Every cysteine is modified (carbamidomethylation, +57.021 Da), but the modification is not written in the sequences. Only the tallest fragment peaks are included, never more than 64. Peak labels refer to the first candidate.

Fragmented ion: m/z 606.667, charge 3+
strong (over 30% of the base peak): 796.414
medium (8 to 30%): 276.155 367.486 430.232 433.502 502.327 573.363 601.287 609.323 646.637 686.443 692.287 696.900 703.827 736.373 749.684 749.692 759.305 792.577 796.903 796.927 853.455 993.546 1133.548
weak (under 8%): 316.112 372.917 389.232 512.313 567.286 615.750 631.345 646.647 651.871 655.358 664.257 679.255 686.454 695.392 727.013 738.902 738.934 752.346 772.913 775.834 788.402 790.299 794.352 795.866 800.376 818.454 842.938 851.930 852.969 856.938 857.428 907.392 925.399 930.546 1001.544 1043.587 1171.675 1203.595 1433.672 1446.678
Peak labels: 276.155 is y(2) | 389.232 is y(3) | 502.327 is y(4) | 573.363 is y(5) | 686.443 is y(6) | 1043.587 is y(9) | 1171.675 is y(10) | 651.871 is y(11) 2+ | 695.392 is y(12) 2+ | 738.902 is y(13) 2+ | 796.414 is y(14) 2+ | 852.969 is y(15) 2+
Peptide candidates:
#1 ILDSSMKDELIAIIEK (confident, 99%)
Mods: none; Source protein: ATP-dependent endonuclease (NEF87_004852, A0ABY6I0B8); Residues: 172-187; Species: Candidatus Lokiarchaeum; Observed mass: 1816.979 Da; Residues whose order the peaks leave open: D8-L10, E15-K16

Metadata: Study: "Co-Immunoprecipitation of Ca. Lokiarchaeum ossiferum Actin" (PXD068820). Sample organism: Candidatus Lokiarchaeum ossiferum. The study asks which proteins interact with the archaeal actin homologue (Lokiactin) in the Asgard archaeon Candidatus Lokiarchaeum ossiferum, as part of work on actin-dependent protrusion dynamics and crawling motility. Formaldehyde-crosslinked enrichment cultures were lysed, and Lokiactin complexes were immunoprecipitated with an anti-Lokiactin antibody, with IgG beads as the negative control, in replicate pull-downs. Conditions of this sample: material: formaldehyde-crosslinked cell lysate; treatment: IgG beads (control); extract: immunoprecipitation, on-bead digest. Cleavage enzyme: trypsin. Spectrometer: timsTOF HT.